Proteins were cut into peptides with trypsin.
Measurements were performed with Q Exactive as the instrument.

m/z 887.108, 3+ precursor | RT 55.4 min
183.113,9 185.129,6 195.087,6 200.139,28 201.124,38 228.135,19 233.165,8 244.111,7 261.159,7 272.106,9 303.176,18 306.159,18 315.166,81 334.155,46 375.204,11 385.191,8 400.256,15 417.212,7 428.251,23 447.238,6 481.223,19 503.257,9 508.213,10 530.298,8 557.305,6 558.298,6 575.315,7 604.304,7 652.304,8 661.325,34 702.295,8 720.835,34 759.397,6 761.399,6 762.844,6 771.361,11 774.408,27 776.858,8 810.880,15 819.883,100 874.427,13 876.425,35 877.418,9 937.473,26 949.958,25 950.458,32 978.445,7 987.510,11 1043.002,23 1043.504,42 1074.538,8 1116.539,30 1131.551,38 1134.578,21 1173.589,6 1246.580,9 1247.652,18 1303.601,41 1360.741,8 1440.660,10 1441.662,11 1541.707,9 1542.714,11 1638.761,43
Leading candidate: SLNIFWFLPTHGDGHYLGTAEGAR
Certainty: 99%
Other candidates: none
Mods: none; Elemental formula: C123H175N33O34; Bonds covered: 19 of 23; Measured neutral mass: 2658.302 Da
Peak labels: 183.11 b2-H2O, 195.09 internal-HG, 200.14 internal-LN-CO, 201.12 b2, 228.14 internal-LN, 233.17 internal-IF-CO, 261.16 internal-IF, 303.18 y3, 306.16 internal-FW-CO, 315.17 b3, 334.16 internal-FW, 375.20 internal-NIF, 400.26 a4, 428.25 b4, 447.24 internal-IFW, 481.22 internal-FWF, 503.26 y5, 508.21 internal-PTHGD, 557.31 b5-H2O, 575.32 b5, 604.30 y6, 652.30 y13++, 661.33 y7, 720.84 y14++, 761.40 b6, 762.84 y15-NH3++, 771.36 y15++, 774.41 y8, 810.88 y16-H2O++, 819.88 y16++, 876.43 y17++, 937.47 y9, 949.96 y18++, 950.46 y18++ iso1, 1043.00 y19++, 1043.50 y19++ iso1, 1074.54 y10, 1116.54 y20++, 1131.55 y11, 1246.58 y12, 1303.60 y13, 1440.66 y14, 1441.66 y14 iso1, 1541.71 y15, 1542.71 y15 iso1, 1638.76 y16